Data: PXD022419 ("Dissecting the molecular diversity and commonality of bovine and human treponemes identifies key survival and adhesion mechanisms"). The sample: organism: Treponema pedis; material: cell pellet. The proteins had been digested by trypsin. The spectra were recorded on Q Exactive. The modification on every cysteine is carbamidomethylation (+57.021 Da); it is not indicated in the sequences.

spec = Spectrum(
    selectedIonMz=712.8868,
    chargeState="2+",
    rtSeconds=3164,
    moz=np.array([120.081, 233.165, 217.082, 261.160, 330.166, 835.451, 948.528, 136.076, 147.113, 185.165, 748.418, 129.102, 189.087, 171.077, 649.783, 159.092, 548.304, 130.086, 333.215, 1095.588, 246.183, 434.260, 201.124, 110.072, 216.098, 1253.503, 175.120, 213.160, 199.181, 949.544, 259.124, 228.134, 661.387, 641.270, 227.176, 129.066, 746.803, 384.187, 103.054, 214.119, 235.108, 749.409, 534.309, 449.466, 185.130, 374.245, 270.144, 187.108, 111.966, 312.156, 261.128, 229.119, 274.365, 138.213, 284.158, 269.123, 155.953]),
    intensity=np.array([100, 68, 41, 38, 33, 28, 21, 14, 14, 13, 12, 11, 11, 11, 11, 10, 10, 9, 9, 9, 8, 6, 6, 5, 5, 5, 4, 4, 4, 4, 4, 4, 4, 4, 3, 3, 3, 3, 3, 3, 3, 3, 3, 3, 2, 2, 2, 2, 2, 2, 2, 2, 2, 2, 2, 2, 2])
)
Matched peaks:
* 120.081 = immonium F
* 129.102 = y(1)-18
* 130.086 = y(1)-17
* 147.113 = y(1)
* 187.108 = SV internal
* 189.087 = a(2)
* 201.124 = LS internal
* 216.098 = NT internal
* 217.082 = b(2)
* 228.134 = IN internal
* 229.119 = DL internal
* 233.165 = LF-28 internal
* 246.183 = y(2)
* 261.160 = LF internal
* 312.156 = b(3)-18
* 330.166 = b(3)
* 333.215 = y(3)
* 374.245 = LFL internal
* 434.260 = y(4)
* 548.304 = y(5)
* 661.387 = y(6)
* 748.418 = y(7)
* 835.451 = y(8)
* 948.528 = y(9)
* 1095.588 = y(10)
Top hit: TDLFLSSINTSVK, probability 0.99
Chemical formula: C63H105N15O22
Explained intensity: 76%
Cleavages seen: 11 of 12
Measured neutral mass: 1423.759 Da